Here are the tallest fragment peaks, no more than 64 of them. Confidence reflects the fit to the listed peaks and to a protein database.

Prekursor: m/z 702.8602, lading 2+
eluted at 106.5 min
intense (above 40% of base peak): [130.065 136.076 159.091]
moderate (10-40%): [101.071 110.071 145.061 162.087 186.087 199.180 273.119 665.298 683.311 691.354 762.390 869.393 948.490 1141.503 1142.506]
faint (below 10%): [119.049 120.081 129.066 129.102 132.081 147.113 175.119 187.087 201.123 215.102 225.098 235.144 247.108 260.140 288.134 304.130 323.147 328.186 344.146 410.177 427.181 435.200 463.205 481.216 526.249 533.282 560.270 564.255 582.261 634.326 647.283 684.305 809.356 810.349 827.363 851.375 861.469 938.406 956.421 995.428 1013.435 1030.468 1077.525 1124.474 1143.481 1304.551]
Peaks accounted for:
| m/z | ion |
|---|---|
| 175.119 | y1 +R |
| 533.282 | y5 |
| 634.326 | y6 +T |
| 691.354 | y7 +G |
| 762.390 | y8 +A |
| 861.469 | y9 +V |
| 948.490 | y10 +S |
| 1077.525 | y11 +E |
| 215.102 | b2 +VD |
| 328.186 | b3 +I |
| 526.249 | b5-H2O |
| 120.081 | imm F |
Assignment: VDIESVAGTGPFGR
Posterior probability: 99%
PTMs: none | Molecular formula: C61H97N17O21 | Theoretical neutral mass: 1403.7045 Da | Error: +1.0 ppm | Cleavages seen: 9 of 13 | Order not fixed by the main ion series: V1-D2, G10-G13

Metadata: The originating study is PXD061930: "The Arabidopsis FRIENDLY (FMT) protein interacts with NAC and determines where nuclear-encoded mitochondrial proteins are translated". Species sampled: Arabidopsis thaliana. The enzyme used for digestion was trypsin. Measured on Q Exactive Plus.